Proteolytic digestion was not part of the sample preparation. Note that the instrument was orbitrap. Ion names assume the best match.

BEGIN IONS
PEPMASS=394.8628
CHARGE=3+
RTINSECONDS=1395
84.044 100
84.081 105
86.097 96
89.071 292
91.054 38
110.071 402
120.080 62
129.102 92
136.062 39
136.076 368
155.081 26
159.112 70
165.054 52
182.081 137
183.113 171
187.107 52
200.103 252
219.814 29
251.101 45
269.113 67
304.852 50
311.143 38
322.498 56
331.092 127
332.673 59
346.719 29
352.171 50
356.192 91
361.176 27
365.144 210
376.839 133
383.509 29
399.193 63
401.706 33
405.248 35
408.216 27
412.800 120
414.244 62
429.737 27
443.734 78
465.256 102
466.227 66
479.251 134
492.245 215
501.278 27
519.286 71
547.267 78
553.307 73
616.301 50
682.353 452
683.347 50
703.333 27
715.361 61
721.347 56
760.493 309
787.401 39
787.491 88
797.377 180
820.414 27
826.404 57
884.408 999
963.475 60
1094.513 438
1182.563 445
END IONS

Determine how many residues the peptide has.
It has 10 residues.

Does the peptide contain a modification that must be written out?
No, nothing to report.

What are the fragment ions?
[(182.081, "y1 +Y"), (269.113, "y2 +S"), (553.307, "y4 +RK"), (682.353, "y5 +E"), (797.377, "y6 +D"), (399.193, "y6 2+"), (884.408, "y7 +S"), (492.245, "y8 2+ +V"), (200.103, "b2 +AQ"), (251.101, "y2-H2O"), (332.673, "y5-H2O 2+"), (1094.513, "y9-NH3"), (547.267, "y9-H2O 2+"), (159.112, "int VS-CO"), (187.107, "int VS"), (414.244, "int ERK"), (501.278, "int ERKS"), (84.044, "imm. E-H2O"), (84.081, "imm. K-NH3"), (136.076, "imm. Y")]

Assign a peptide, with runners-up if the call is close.
AQVSDERKSY
Estimated probability: 99%
Alternative assignments: none close

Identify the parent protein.
Replication factor C subunit 1 (RFC1, P35251), residues 273 to 282.